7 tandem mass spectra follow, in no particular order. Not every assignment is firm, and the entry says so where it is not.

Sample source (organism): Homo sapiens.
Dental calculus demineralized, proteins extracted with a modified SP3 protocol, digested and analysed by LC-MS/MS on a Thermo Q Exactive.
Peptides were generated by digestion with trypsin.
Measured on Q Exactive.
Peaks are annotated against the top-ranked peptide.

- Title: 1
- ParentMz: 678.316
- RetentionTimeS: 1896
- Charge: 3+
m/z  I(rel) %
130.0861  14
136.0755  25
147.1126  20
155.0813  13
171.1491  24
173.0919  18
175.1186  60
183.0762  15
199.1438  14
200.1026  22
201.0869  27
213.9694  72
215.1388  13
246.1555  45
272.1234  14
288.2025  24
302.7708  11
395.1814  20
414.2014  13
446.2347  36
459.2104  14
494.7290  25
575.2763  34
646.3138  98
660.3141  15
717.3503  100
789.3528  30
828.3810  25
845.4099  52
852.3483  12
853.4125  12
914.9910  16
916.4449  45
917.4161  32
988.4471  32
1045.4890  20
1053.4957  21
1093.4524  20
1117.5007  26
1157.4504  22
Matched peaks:
175.1186  y1+
916.4449  y7+
1045.4890  y8+
917.4161  b7+
459.2104  b7++
988.4471  b8+
494.7290  b8++
1117.5007  b9+
Ranking:
- MEEEERLAEQQRAEER (prob. 0.90)
Elemental formula: C80H133N27O33S | Matched intensity: 22% | Backbone bonds with an ion: 4 of 15 | Species: Homo sapiens

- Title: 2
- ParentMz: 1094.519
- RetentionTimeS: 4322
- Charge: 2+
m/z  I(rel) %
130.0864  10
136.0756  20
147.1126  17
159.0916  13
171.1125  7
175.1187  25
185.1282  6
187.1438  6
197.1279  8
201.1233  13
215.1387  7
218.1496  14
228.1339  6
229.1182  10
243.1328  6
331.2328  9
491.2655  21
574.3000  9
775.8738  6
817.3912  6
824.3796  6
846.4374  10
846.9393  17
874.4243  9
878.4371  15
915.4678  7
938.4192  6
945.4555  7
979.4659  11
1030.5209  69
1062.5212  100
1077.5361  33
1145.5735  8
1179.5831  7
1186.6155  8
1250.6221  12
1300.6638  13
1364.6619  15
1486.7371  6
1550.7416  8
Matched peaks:
147.1126  y1+
218.1496  y2+
331.2328  y3+
491.2655  y4+
824.3796  y6+
938.4192  y7+
878.4371  y15++
171.1125  b2+
979.4659  b9+
1179.5831  b11+
1250.6221  b12+
1364.6619  b13+
1550.7416  b14+
775.8738  b14++
130.0864  y1-NH3+
201.1233  y2-NH3+
574.3000  y5-CH4SO+
874.4243  y7-CH4SO+
945.4555  y8-CH4SO+
1145.5735  y10-CH4SO+
846.4374  y15-CH4SO++
915.4678  b9-CH4SO+
1186.6155  b12-CH4SO+
1300.6638  b13-CH4SO+
1486.7371  b14-CH4SO+
1062.5212  parent-CH4SO++
136.0756  Imm-Y
159.0916  Imm-W
846.9393  y15-CH4SO++ M+1
Ranking:
- LGM[+15.9949]DGYRGISLANWM[+15.9949]C[+57.0215]LAK (prob. 0.99)
Elemental formula: C94H150N26O28S3 | Matched intensity: 69% | Backbone bonds with an ion: 11 of 18 | Species: Homo sapiens

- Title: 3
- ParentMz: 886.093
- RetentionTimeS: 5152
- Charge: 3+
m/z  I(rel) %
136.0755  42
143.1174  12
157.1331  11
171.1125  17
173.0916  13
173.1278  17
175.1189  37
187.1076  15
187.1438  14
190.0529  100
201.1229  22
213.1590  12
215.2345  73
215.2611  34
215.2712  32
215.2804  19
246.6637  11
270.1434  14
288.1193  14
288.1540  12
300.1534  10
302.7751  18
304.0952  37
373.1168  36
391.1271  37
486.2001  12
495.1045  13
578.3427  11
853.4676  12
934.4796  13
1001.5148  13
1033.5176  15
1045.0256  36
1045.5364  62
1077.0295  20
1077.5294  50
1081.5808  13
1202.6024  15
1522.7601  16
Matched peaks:
578.3427  y4+
853.4676  y6+
1081.5808  y8+
1522.7601  y11+
1033.5176  y16++
1077.0295  y17++
190.0529  b1+
304.0952  b2+
391.1271  b3+
1001.5148  y16-CH4SO++
1045.0256  y17-CH4SO++
373.1168  b3-H2O+
486.2001  b4-H2O+
270.1434  int(SLS-H2O)
288.1193  int(SEA)
288.1540  int(SLS)
1045.5364  y17-CH4SO++ M+1
1077.5294  y17++ M+1
Ranking:
- [+42.0106]-M[+15.9949]NSLSEANTKFM[+15.9949]FDLFQQFRK (prob. 0.90)
Elemental formula: C118H178N30O36S2 | Matched intensity: 53% | Backbone bonds with an ion: 9 of 20

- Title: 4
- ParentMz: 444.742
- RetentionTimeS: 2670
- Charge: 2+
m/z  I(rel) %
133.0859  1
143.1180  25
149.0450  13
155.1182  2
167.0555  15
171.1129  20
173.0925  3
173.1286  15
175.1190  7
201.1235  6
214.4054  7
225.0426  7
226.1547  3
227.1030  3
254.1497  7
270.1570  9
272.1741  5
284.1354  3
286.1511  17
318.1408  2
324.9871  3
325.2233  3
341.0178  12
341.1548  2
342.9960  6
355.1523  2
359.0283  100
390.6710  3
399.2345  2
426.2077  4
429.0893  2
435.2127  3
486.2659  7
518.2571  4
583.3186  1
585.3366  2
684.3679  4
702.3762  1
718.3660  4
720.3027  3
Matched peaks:
175.1190  y1+
272.1741  y2+
286.1511  b2+
486.2659  b4+
Ranking:
- VWVTMPR (prob. 0.90)
Elemental formula: C41H65N11O9S | Matched intensity: 11% | Backbone bonds with an ion: 4 of 6 | Species: Homo sapiens

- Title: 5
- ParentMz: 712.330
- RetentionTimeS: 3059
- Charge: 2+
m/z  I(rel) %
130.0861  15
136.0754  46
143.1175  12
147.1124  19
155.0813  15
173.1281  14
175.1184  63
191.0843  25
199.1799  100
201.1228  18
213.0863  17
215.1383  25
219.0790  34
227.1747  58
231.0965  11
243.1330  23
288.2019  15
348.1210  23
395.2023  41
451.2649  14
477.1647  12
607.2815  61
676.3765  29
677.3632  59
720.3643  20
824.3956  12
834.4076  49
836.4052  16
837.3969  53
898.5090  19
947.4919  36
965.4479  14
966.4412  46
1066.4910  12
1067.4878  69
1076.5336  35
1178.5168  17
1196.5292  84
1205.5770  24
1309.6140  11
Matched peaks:
147.1124  y1+
834.4076  y7+
947.4919  y8+
1076.5336  y9+
1205.5770  y10+
219.0790  b2+
348.1210  b3+
477.1647  b4+
130.0861  y1-NH3+
155.0813  b2-CH4SO+
191.0843  a2+
Ranking:
- M[+15.9949]AEELKPMDTDK (prob. 0.90)
Elemental formula: C58H98N14O23S2 | Matched intensity: 23% | Backbone bonds with an ion: 5 of 11 | Species: Homo sapiens

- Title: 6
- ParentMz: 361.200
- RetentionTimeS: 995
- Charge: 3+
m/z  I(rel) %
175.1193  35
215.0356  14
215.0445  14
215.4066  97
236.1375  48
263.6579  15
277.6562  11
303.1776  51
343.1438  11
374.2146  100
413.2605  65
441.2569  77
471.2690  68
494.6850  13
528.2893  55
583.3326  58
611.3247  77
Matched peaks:
175.1193  y1+
277.6562  y4++
611.3247  y5+
471.2690  b5+
236.1375  b5++
528.2893  b6+
Ranking:
- VASRGGHLER (prob. 0.75)
- other (prob. 0.25)

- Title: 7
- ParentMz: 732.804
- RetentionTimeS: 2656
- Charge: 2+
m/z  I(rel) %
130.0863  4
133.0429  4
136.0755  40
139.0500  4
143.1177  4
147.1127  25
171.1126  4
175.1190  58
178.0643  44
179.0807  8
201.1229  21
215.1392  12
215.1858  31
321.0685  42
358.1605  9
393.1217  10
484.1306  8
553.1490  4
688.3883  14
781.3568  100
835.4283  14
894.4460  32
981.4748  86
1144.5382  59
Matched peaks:
175.1190  y1+
781.3568  y8+
894.4460  y9+
981.4748  y10+
1144.5382  y11+
321.0685  b2+
484.1306  b3+
553.1490  b4-H2O+
133.0429  a1+
143.1177  int(LG-CO)
171.1126  int(LG)
201.1229  int(SL)
136.0755  Imm-Y
Ranking:
- C[+57.0215]C[+57.0215]YSLGNGSSGFR (prob. 0.90)
Elemental formula: C59H89N19O21S2 | Matched intensity: 72% | Backbone bonds with an ion: 5 of 12 | Species: Homo sapiens